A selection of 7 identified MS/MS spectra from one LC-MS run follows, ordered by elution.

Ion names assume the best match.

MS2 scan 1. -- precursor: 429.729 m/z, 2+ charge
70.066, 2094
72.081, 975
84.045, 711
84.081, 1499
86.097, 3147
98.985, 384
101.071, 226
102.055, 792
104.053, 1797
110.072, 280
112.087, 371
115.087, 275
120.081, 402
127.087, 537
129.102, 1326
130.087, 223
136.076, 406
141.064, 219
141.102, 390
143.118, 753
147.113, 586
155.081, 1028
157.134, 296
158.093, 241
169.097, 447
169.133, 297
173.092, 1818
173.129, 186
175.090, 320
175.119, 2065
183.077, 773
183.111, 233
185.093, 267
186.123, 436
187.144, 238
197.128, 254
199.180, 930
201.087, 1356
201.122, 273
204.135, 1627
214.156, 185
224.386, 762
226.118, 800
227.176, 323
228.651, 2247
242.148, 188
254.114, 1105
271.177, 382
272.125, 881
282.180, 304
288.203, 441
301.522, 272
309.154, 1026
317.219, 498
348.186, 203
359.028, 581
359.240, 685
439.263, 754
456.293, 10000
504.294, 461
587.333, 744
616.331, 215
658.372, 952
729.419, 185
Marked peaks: y1 = 175.12, y2 = 288.20, y3 = 359.24, y4 = 456.29, y4++ = 228.65, y5 = 587.33, y6 = 658.37, b2 = 201.09, b3 = 272.13, y1-NH3 = 158.09, y2-NH3 = 271.18, y4-NH3 = 439.26, b2-H2O = 183.08, b3-H2O = 254.11, a1 = 102.06, a2 = 173.09, PA-CO internal = 141.10, PA internal = 169.10, PAL internal = 282.18, immonium P = 70.07, immonium E-H2O = 84.05, immonium L/I = 86.10, immonium M = 104.05, immonium R-NH3 = 112.09
First choice: EAAMPALR, probability 0.99

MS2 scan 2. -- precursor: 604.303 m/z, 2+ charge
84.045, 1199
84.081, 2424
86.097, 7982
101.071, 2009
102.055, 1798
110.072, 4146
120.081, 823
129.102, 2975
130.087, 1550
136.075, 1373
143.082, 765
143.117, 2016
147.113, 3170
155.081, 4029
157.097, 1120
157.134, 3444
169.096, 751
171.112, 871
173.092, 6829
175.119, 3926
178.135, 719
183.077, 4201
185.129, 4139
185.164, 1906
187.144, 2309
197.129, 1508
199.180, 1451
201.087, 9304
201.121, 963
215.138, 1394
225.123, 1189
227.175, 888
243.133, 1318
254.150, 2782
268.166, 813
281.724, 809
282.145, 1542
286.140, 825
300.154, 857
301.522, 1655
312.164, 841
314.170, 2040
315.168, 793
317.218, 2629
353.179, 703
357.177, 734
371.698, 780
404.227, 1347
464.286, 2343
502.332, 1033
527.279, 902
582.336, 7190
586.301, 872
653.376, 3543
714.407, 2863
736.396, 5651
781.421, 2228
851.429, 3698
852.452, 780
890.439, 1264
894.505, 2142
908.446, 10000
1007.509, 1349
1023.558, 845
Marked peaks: y1 = 147.11, y3 = 317.22, y4 = 464.29, y7 = 736.40, y8 = 851.43, y9 = 908.45, y10 = 1007.51, b2 = 201.09, b3 = 300.15, b4 = 357.18, y1-H2O = 129.10, y1-NH3 = 130.09, y9-H2O = 890.44, b2-H2O = 183.08, b3-H2O = 282.15, a1 = 102.06, a2 = 173.09, AV-CO internal = 143.12, VG internal = 157.10, AV internal = 171.11, immonium E-H2O = 84.05, immonium K-NH3 = 84.08, immonium L/I = 86.10, immonium Q = 101.07, immonium F = 120.08
First choice: EAVGDGSQFGIK, probability 0.99

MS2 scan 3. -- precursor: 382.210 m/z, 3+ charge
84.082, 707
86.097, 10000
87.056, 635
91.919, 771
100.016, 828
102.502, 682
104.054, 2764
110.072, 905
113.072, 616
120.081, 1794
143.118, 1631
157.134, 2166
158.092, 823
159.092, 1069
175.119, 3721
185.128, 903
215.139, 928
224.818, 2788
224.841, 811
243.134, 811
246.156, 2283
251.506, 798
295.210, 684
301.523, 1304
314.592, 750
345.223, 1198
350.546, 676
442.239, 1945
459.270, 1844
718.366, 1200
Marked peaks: y1 = 175.12, y2 = 246.16, y3 = 345.22, y4 = 459.27, y7 = 718.37, b2 = 185.13, y1-NH3 = 158.09, y4-NH3 = 442.24, a2 = 157.13, IE-CO internal = 215.14, IE internal = 243.13, immonium L/I = 86.10, immonium N = 87.06, immonium M = 104.05
First choice: ALIEAGMNVAR, probability 0.99

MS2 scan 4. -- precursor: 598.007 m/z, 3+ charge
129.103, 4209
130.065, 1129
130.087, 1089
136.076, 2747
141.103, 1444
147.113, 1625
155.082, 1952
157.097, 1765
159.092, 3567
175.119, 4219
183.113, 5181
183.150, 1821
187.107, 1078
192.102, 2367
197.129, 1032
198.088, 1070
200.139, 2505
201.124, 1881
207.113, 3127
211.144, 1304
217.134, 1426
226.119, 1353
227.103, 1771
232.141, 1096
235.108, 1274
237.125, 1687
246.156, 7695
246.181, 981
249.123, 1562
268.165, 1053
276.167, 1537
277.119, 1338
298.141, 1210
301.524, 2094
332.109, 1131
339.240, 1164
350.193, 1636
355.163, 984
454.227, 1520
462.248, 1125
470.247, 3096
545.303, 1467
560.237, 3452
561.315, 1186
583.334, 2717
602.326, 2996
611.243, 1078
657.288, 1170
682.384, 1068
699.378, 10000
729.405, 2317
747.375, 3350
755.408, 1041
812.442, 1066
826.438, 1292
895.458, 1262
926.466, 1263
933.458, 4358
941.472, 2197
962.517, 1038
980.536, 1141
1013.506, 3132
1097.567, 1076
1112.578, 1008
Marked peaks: y1 = 175.12, y2 = 246.16, y5 = 545.30, y6 = 602.33, y7 = 699.38, y7++ = 350.19, b3 = 226.12, b10 = 980.54, LPG internal = 268.17, PLK internal = 339.24, PGLAD internal = 454.23
First choice: GAPLKPESLSLPGLADAR, probability 0.90

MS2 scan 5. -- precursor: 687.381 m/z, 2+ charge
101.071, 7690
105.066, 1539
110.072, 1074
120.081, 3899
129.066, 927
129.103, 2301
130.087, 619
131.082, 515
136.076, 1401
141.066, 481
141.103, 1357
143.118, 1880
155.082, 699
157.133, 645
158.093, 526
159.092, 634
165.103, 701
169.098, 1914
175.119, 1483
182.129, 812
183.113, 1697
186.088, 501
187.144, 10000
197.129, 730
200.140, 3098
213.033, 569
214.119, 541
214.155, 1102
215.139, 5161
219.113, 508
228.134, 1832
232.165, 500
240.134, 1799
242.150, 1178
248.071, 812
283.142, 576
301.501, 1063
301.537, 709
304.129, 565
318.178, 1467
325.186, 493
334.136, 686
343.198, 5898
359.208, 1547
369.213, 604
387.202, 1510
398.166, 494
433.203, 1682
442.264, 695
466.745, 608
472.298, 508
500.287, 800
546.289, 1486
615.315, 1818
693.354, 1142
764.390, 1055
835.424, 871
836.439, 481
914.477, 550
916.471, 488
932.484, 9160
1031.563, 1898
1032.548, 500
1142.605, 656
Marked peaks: y3 = 318.18, y4 = 433.20, y5 = 546.29, y6 = 693.35, y7 = 764.39, y8 = 835.42, y9 = 932.48, y9++ = 466.75, y10 = 1031.56, b2 = 215.14, b3 = 343.20, b4 = 442.26, y1-H2O = 129.10, y1-NH3 = 130.09, y9-H2O = 914.48, b2-H2O = 197.13, b3-H2O = 325.19, a2 = 187.14, PA-CO internal = 141.10, PA internal = 169.10, QV-CO internal = 200.14, LQ-CO internal = 214.16, AF internal = 219.11, QV internal = 228.13, PAA internal = 240.13, LQ internal = 242.15, PAAF internal = 387.20, PAAFI internal = 500.29, PAAFID internal = 615.32, immonium Q = 101.07, immonium F = 120.08
First choice: TLQVPAAFIDGNK, probability 0.90

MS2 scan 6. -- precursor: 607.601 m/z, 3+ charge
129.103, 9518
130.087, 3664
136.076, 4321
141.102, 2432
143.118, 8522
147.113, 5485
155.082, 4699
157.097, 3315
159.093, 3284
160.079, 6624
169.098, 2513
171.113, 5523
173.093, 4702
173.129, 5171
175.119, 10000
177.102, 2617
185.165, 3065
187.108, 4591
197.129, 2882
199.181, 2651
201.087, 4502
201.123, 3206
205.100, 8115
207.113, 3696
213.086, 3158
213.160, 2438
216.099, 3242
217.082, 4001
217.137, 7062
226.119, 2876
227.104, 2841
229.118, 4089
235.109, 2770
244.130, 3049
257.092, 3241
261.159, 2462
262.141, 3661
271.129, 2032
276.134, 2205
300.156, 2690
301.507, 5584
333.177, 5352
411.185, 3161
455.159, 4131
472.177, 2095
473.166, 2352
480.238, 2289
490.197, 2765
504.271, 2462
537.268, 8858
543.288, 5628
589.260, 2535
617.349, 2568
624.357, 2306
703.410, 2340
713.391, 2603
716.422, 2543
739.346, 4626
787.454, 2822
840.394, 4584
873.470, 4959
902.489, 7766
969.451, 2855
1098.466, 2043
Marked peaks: y1 = 147.11, y2 = 262.14, y3 = 333.18, y5 = 537.27, y7 = 739.35, y8 = 840.39, y1-H2O = 129.10, y1-NH3 = 130.09, y2-H2O = 244.13, a2 = 205.10, AGF internal = 276.13
First choice: MTGFTNAEETMAGFADK, probability 0.99

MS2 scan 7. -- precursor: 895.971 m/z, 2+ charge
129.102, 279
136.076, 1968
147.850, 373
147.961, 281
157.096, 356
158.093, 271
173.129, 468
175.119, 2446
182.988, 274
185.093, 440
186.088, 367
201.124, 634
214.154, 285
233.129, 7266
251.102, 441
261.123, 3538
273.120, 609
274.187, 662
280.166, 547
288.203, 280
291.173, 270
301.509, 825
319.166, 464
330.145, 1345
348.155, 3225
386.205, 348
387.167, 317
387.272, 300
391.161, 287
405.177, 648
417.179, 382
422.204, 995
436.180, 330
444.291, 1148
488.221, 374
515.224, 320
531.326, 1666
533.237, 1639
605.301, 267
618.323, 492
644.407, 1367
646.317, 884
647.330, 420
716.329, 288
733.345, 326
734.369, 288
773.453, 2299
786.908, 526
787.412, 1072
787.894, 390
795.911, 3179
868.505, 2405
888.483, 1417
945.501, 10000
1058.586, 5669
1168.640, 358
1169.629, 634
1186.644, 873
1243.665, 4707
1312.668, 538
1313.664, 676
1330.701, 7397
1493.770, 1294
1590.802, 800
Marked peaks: y1 = 175.12, y2 = 274.19, y3 = 387.27, y4 = 444.29, y5 = 531.33, y6 = 644.41, y7 = 773.45, y8 = 888.48, y9 = 945.50, y10 = 1058.59, y11 = 1186.64, y12 = 1243.67, y13 = 1330.70, y14 = 1493.77, y15 = 1590.80, y15++ = 795.91, b2 = 201.12, b7 = 733.35, y1-NH3 = 158.09, y11-H2O = 1168.64, y13-NH3 = 1313.66, y15-H2O++ = 786.91, b3-H2O = 280.17, b7-NH3 = 716.33, a2 = 173.13, SP-CO internal = 157.10, SP internal = 185.09, GQ internal = 186.09, PY-CO internal = 233.13, YS internal = 251.10, PY internal = 261.12, SGQ internal = 273.12, SPY-H2O internal = 330.15, SPY internal = 348.16, SGQL internal = 386.21, PYSG internal = 405.18, YSGQ internal = 436.18, PYSGQ internal = 533.24, PYSGQL internal = 646.32, immonium Y = 136.08
First choice: LSPYSGQLGDELSGLVR, probability 0.99

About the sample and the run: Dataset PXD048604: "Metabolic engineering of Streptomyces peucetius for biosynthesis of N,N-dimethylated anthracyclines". Sample from Streptomyces peucetius subsp. caesius. Digestion of the proteins employed trypsin. Acquisition details: instrument Q Exactive HF, fragmentation HCD.